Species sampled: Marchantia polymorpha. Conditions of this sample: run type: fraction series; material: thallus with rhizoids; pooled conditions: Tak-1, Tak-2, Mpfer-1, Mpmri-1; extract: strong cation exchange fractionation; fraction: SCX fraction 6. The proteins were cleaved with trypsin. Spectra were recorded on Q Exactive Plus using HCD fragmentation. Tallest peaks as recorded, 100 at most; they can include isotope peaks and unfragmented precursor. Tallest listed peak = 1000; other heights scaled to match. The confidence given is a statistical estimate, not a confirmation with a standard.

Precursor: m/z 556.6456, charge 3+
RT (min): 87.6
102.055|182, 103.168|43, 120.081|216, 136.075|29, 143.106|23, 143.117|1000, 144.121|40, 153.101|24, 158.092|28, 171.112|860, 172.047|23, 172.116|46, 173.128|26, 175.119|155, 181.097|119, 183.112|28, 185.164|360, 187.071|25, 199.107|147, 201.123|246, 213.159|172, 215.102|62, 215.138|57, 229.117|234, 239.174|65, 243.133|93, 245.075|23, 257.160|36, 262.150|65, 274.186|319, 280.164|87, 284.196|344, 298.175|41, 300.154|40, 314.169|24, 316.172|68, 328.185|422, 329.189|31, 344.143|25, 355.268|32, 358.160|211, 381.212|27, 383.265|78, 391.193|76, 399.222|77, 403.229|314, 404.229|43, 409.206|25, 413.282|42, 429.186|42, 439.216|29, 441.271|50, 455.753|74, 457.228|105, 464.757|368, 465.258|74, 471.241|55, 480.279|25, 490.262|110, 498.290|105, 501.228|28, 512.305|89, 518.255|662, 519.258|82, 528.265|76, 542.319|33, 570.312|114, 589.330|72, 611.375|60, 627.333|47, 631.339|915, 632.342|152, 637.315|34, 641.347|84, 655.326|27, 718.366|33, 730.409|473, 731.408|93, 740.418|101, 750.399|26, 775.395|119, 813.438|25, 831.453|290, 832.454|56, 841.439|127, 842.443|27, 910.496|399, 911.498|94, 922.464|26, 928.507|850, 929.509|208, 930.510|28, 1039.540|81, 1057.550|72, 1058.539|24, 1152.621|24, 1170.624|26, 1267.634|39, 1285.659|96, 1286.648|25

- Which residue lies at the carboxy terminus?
  R, that is, arginine.

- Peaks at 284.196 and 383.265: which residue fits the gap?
  Peak-to-peak difference 99.069; matches valine (V), residue mass 99.068.

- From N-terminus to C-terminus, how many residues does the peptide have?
  The peptide has 15 residues.

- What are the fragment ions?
  y1 +R: 175.12
y2 +V: 274.19
y3 +E: 403.23
y4 +D: 518.26
y5 +I: 631.34
y5(2+): 316.17
y6 +V: 730.41
y7 +T: 831.45
y8 +P: 928.51
y8(2+): 464.76
y9 +E: 1057.55
y10 +L: 1170.62
y11 +D: 1285.66
b2 +AV: 171.11
b3 +L: 284.20
b4 +V: 383.27
b5 +D: 498.29
b6 +L: 611.38
b7 +E: 740.42
y1-NH3: 158.09
y2-NH3: 257.16
y4-NH3: 501.23
y7-H2O: 813.44
y8-H2O: 910.50
y8-H2O(2+): 455.75
y9-H2O: 1039.54
y10-H2O: 1152.62
b2-H2O: 153.10
b5-H2O: 480.28
a2: 143.12
a4: 355.27
int TV-CO: 173.13
int PT-H2O: 181.10
int TV-H2O: 183.11
int VL-CO: 185.16
int PT: 199.11
int TV: 201.12
int VL: 213.16
int VD: 215.10
int DL: 229.12
int DE: 245.08
int PTV-H2O: 280.16
int PTV: 298.18
int LVD: 328.19
int DEV: 344.14
int LVDL: 441.27
int VDLE: 457.23
int PTVIDE: 655.33
imm(E): 102.06
a2 M+1: 144.12
b2 M+1: 172.12
int LVD M+1: 329.19
y3 M+1: 404.23
y8(2+) M+1: 465.26
y4 M+1: 519.26
y5 M+1: 632.34
y6 M+1: 731.41
y7 M+1: 832.45
y8-H2O M+1: 911.50
y8 M+1: 929.51
y8 M+2: 930.51

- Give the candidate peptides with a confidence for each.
  AVLVDLEPTVIDEVR, secure
Probable co-eluting peptide: LEDAFATFGEVVESR/3 at m/z 557.27, with b2 243.13, y2 262.15, b3 358.16, y3 391.19, y4 490.26, y5 589.33, y6 718.37, y7 775.40, y8 922.46